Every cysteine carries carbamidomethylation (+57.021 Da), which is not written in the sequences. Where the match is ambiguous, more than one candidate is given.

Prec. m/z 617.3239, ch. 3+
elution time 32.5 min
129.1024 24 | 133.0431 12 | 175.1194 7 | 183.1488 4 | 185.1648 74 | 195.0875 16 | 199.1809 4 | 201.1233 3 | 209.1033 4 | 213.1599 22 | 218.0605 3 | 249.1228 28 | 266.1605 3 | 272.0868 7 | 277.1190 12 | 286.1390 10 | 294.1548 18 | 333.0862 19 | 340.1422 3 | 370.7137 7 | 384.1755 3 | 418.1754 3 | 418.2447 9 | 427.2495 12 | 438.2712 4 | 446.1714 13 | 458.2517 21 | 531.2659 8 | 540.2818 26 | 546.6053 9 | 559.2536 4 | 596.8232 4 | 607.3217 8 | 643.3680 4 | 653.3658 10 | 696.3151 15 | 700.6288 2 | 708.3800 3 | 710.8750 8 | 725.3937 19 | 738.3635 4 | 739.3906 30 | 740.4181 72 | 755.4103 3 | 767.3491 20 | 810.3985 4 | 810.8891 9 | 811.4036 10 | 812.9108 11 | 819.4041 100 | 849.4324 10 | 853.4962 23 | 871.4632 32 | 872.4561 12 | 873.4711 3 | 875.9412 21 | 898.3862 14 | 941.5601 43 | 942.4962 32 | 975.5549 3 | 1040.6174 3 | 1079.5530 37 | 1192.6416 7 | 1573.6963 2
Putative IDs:
#1 VLCGDLIHAMPGKPWR [almost certain]
Mods: only the fixed ones; Theoretical neutral mass: 1848.9491 Da; Precursor mass error: +0.4 ppm; Matched intensity: 62%; Bonds covered: 13 of 15; Neutral mass: 1848.950 Da; Order taken from the database: G12-K13, P14-W15
Peak annotations:
133.0431  immonium C(cam)
175.1194  y1
185.1648  a2
209.1033  internal-HA
213.1599  b2
218.0605  internal-CG
286.1390  internal-GDL
333.0862  internal-CGD
340.1422  internal-HAM
370.7137  y6++
446.1714  internal-LCGD
458.2517  y3
540.2818  y9++
546.6053  y14+++
596.8232  y10++
643.3680  y5
653.3658  y11++
710.8750  y12++
739.3906  y13++
740.4181  y6
810.3985  y14-H2O++
810.8891  y14-NH3++
819.4041  y14++
871.4632  y7
875.9412  y15++
942.4962  y8
1079.5530  y9
1192.6416  y10

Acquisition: Sample from Homo sapiens. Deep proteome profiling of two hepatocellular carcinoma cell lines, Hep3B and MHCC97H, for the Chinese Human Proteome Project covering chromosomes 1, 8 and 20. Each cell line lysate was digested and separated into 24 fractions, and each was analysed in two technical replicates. Experimental condition: run type: fraction series; strain: Hep3B; material: cells; health: hepatocellular carcinoma; method: Q Exactive, data-dependent LC-MS/MS; fraction: fraction 17. Fragmented using HCD.